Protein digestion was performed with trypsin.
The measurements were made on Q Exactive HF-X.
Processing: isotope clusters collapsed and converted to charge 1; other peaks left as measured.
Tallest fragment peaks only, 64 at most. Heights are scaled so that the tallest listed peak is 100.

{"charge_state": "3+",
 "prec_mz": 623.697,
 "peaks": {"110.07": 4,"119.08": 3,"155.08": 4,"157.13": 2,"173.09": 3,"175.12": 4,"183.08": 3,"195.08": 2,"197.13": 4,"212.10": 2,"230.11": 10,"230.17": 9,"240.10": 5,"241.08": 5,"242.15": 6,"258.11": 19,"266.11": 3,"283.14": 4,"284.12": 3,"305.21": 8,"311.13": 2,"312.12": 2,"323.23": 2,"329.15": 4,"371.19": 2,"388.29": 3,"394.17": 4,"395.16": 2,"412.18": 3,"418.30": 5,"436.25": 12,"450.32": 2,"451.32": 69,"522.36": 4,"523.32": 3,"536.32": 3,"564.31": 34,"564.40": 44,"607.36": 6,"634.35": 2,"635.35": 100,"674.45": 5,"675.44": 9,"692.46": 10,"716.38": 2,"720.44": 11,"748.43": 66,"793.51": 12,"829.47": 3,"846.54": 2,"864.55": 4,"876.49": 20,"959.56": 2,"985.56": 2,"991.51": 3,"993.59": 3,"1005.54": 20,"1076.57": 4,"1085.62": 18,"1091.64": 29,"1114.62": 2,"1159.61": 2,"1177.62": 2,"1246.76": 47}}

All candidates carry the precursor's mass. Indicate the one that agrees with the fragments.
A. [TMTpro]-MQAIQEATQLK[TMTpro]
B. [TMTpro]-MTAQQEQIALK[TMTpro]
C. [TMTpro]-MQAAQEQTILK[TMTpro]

Answer: A ([TMTpro]-MQAIQEATQLK[TMTpro]).

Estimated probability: 0.99
Fragment matches:
int. AT-H2O	155.08
int. AT	173.09
int. TQ-H2O	212.10
int. TQ	230.11
int. QE-H2O	240.10
int. IQ	242.15
int. QE	258.11
cleaved tag	305.21
int. QEA-H2O	311.13
int. QEA	329.15
int. IQE	371.19
b1	436.25
y1	451.32
a2	536.32
b2	564.31
y2	564.40
a3	607.36
b3	635.35
y3-H2O	674.45
y3-NH3	675.44
y3	692.46
a4	720.44
b4	748.43
y4	793.51
y5-H2O	846.54
y5	864.55
b5	876.49
y6	993.59
b6	1005.54
b7	1076.57
b8-H2O	1159.61
b8	1177.62